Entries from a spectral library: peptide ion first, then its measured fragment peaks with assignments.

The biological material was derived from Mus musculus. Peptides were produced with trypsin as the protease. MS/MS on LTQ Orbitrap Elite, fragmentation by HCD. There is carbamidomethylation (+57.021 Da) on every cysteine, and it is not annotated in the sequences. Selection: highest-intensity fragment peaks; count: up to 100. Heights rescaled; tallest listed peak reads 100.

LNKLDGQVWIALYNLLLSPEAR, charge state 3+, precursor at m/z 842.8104
120.081 27
129.102 20
130.086 6
136.076 22 imm. Y
147.113 18
159.091 21 imm. W
175.119 7 y1
178.285 32
185.092 15
199.180 9
202.119 8
212.103 23
213.086 8
227.175 8
228.135 7 b2
230.114 32
242.150 25
246.156 15 y2
260.197 8
272.176 5
278.113 6
280.165 8
286.154 6
308.161 13
325.187 28
326.177 6
341.220 12 int NLL
343.198 24
348.192 6 int ALY
389.181 11
391.199 11 int LYN
407.266 17
411.262 12 int LLSP
438.270 14
439.257 21
456.285 8
472.252 41 y4
527.788 6 b9^2
559.285 68 y5
575.317 6 b10-18^2
579.315 8 y10-18^2
584.335 9 b5
619.851 6 b11^2
620.349 6 b11^2 iso1
641.364 6 b6
672.369 74 y6
758.409 29
758.914 46
769.417 8 b7
785.452 61 y7
814.945 6 b14^2
815.441 10 b14^2 iso1
830.443 7
831.942 11
832.445 30
836.453 59
868.487 16 b8
871.485 11 b15^2
882.468 10
882.971 37
898.532 16 y8
917.990 9
918.490 38
953.003 8
961.504 28
962.005 85
974.535 6
995.551 6 y9-17
1003.560 11
1012.574 26 y9
1025.538 7
1035.041 16
1035.540 100
1051.044 7
1054.563 14 b9
1068.595 6
1091.580 10
1092.081 37
1110.577 8
1124.584 7
1126.591 6
1148.621 29
1158.613 7 y10-17
1167.653 7 b10
1175.636 18 y10
1181.635 6
1231.671 9
1238.679 7 b11
1239.696 8
1244.649 6
1288.721 6 y11
1289.718 9 y11 iso1
1344.743 17
1351.768 6 b12
1359.748 8 y12
1443.826 8
1444.813 11
1515.818 16
1516.806 32
1663.859 9
P(correct): 0.99

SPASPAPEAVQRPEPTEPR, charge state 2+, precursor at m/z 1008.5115
129.102 6
132.813 2
141.102 2
141.610 2
147.113 3
148.123 3
152.218 2
157.097 4 a2
163.739 2
175.119 9 y1
177.436 2
178.288 10
185.092 6 b2
188.319 2
204.134 3
211.110 2
236.818 2
238.118 5 b3-18
255.145 6 y2-17
256.129 11 b3
272.172 100 y2
298.139 3 int APE
307.143 5
315.169 3 a4
325.150 5 b4-18
343.160 9 b4
346.770 2
364.165 5
367.203 3
394.177 4
395.203 6
481.210 8
502.795 2
504.269 4
511.252 4 b6
532.255 3
555.293 2 y9^2
565.302 3 int PAPEAV
593.274 5
596.238 3
599.316 31 y5
640.342 14 y11^2
656.300 3
695.318 3
702.336 3
706.354 5
709.315 5
737.350 4 b8
744.869 5 y13-17^2
753.391 4 y13^2
811.354 3
824.345 4
825.411 11 y7
828.909 3
837.433 12 y15^2
872.949 3
879.458 8
880.950 6 y16^2
901.936 3
916.470 16 y17^2
929.970 3
964.471 6
964.989 3 y18^2
965.482 6
977.004 3
986.498 6
990.487 10
993.508 20
999.503 41 precursor-18^2
1075.524 3
1092.555 3 y9-17
1191.616 10 b12
1262.645 4 y11-17
1389.700 4
1417.704 18 b14
1445.733 3
1473.728 5
1488.745 11 y13-17
1559.823 3
1560.784 3
1656.831 9 y15-17
1700.842 3
1716.859 4 a17
1726.864 3
1727.829 3 b17-17
1744.849 34 b17
P(correct): 0.99

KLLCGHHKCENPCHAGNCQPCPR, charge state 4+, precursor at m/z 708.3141
129.102 97
173.128 26
178.287 39
197.164 13
240.135 7
242.186 8 b2
272.171 9 y2
451.786 7
486.255 8
487.770 16 b8^2
529.254 55 y4
562.291 8
581.936 15
591.273 10 b14^3
591.603 11 b14^3 iso1
598.754 14 y10^2
600.645 7
606.289 7
614.945 16 b15^3
623.649 16
633.957 10 b16^3
640.986 9
646.811 11
647.309 12
649.354 10
656.303 9
657.311 13 y5
662.271 10 y16^3
662.951 8
671.967 12 b17^3
676.338 18
681.319 9
683.563 8
683.817 13
684.063 13
684.574 9
685.319 12
687.331 14
689.128 9
689.319 17 b11^2
690.341 8
691.342 15
697.344 9
699.350 16
699.807 9
700.057 9
700.318 11
700.545 10
701.168 8
701.351 8
702.335 11
703.009 7
703.356 31
703.610 34
704.061 62 precursor-17^4
704.312 100 precursor-17^4 iso1
704.558 94 precursor-17^4 iso2
704.784 69
704.962 53
705.167 45
705.362 24
705.762 9
711.902 14
727.298 23 y12^2
731.322 11
748.366 8
749.065 11
766.859 7
767.995 9 b19^3
782.725 21
784.316 9 y13^2
787.749 10
795.379 7
797.385 8
801.340 8
817.347 12 y6
817.875 14 b13^2
819.393 14
820.339 9
825.995 24 y20^3
846.434 12 b7
848.680 8
853.188 10
853.421 9
858.368 10
863.690 52 y21^3
865.119 7
879.424 15
886.410 8 b14^2
887.401 13
895.712 7
901.384 44 y22^3
928.854 24 y15^2
931.389 13 y7
960.979 11
988.405 50 y8
992.909 10 y16^2
1059.444 32 y9
1061.435 10 y17^2
1196.504 11 y10
P(correct): 0.99

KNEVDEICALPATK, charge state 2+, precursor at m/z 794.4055
120.081 5
128.206 4
129.102 66 y1-18
130.086 8 y1-17
136.075 5
147.113 19 y1
149.074 6
151.860 4
169.096 7
175.119 13
178.286 100
183.150 6
186.087 7
197.643 5
209.093 6
226.120 11 b2-17
228.135 8
230.151 7 y2-18
240.134 12
242.152 7
244.094 8
248.160 22 y2
260.106 11
270.144 10 int PAT
355.160 7 b3-17
365.809 5
372.277 5
373.179 6
398.241 7 y4-18
416.250 63 y4
529.336 12 y5
535.291 9
553.230 12
586.277 7 b5
730.373 7 y13^2
760.406 11 y7
766.490 15
777.338 7
785.446 7
845.702 7
1002.589 9
1059.482 8 b9
1083.647 17
1090.582 9
1101.663 11
1117.549 9 y10
1172.556 12 b10
1243.663 12
1329.762 7
P(correct): 0.99

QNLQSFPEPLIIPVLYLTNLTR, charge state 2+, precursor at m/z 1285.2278
120.080 2 imm. F
175.118 3 y1
178.288 6
183.148 2 int PL-28
198.086 7 int QS-18
205.892 4
206.003 2
211.143 3 int PL
216.097 3 int QS
225.097 4 b2-18
226.081 4 b2-17
227.102 4 int PE
228.134 2 int NL
242.149 5 int LQ
243.108 15 b2
276.134 2
276.167 2 y2
294.145 4
311.171 9 int LQS-18
324.155 3 int PEP
324.228 6 int PLI
328.129 5
329.182 2 int LQS
338.181 5 b3-18
339.166 17 b3-17
345.155 7 int QSF-18
356.193 23 b3
363.166 3 int QSF
373.219 3
425.215 2
437.240 4 int PEPL
437.312 4 int PLII
439.233 2
441.213 2
442.172 3
443.225 2 int NLQS
449.215 2
450.201 3
458.239 3
459.198 5
466.240 8 b4-18
467.227 13 b4-17
484.251 9 b4
503.285 3
519.221 3
522.328 2
535.264 3
536.247 13
537.244 7
538.236 2
550.324 6 int PEPLI
553.272 7 b5-18
554.260 10 b5-17
571.281 5 b5
572.283 9
586.298 2
588.245 2
590.292 5
604.340 5 y5
655.321 3
656.312 2
663.407 7 int PEPLII
666.291 2
672.348 3
673.335 4
682.332 4
683.318 12
690.360 2 a6
700.342 8 b6-18
701.331 13 b6-17
717.425 6 y6
718.354 5 b6
814.005 3
880.488 6 y7
926.441 2 b8-18
927.049 2
927.431 3
944.449 2 b8
993.573 4 y8
994.578 4 y8 iso1
1000.586 4
1189.693 47 y10
1190.697 54 y10 iso1
1250.648 2 b11-17
1267.697 3
1268.670 2
1276.718 16 precursor-17^2
1302.780 17 y11
1303.782 23 y11 iso1
1363.747 2
1415.864 7 y12
1416.864 9 y12 iso1
1529.947 2
1625.997 18 y14
1627.003 40
1755.053 2 y15
1756.035 4
1835.079 3 y16-17
1852.099 34 y16
1853.098 100
P(correct): 0.99